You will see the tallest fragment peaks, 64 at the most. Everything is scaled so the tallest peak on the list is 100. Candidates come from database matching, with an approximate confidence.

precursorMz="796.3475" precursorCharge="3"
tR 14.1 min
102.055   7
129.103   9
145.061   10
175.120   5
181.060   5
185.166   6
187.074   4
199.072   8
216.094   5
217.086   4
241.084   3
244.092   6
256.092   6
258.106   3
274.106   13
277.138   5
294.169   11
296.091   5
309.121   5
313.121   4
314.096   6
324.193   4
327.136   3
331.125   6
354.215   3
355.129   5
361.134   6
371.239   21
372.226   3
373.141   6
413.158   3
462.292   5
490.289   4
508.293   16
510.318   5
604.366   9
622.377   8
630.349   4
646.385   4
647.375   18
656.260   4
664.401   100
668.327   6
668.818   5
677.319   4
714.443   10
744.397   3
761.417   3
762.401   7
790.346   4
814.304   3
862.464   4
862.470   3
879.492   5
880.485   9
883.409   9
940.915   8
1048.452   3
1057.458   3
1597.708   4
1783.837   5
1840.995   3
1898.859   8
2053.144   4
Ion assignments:
m/z 175.12: y1 +R
m/z 371.24: y3 +PV
m/z 664.40: y5 +HR
m/z 880.49: y7 +TD
m/z 677.32: y11²⁺
m/z 1597.71: y13 +ED
m/z 1783.84: y15 +SV
m/z 1898.86: y16 +D
m/z 1057.46: y18²⁺ +SQ
m/z 145.06: b2 +SG
m/z 274.11: b3 +E
m/z 361.13: b4 +S
m/z 354.22: y3-NH3
m/z 510.32: y4-NH3
m/z 647.38: y5-NH3
m/z 324.19: y5-NH3²⁺
m/z 761.42: y6-H2O
m/z 762.40: y6-NH3
m/z 862.46: y7-H2O
m/z 668.33: y11-H2O²⁺
m/z 668.82: y11-NH3²⁺
m/z 883.41: y15-H2O²⁺
m/z 940.92: y16-H2O²⁺
m/z 1048.45: y18-H2O²⁺
m/z 256.09: b3-H2O
m/z 790.35: prec-H2O³⁺
m/z 244.09: internal QD
m/z 294.17: internal HR
m/z 331.13: internal SQD
m/z 490.29: internal HRPV
m/z 102.06: imm(E)
Leading candidate: SGESQDSVEDQETDTDHRPVR [near certain]
Formula: C93H147N31O43; Explained intensity: 64%; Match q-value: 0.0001; Protein match: Uncharacterized protein (U3KPB9); Position in protein: 130-150; Taxon: Oryctolagus cuniculus

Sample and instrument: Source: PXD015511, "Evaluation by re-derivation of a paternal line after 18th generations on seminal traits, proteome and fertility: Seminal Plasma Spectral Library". The sample was sourced from Oryctolagus cuniculus. The sample: strain: paternal line R; material: seminal plasma; extract: 1D SDS-PAGE gel slices, in-gel trypsin digest. For digestion, trypsin was used. Note that the instrument was TripleTOF 5600.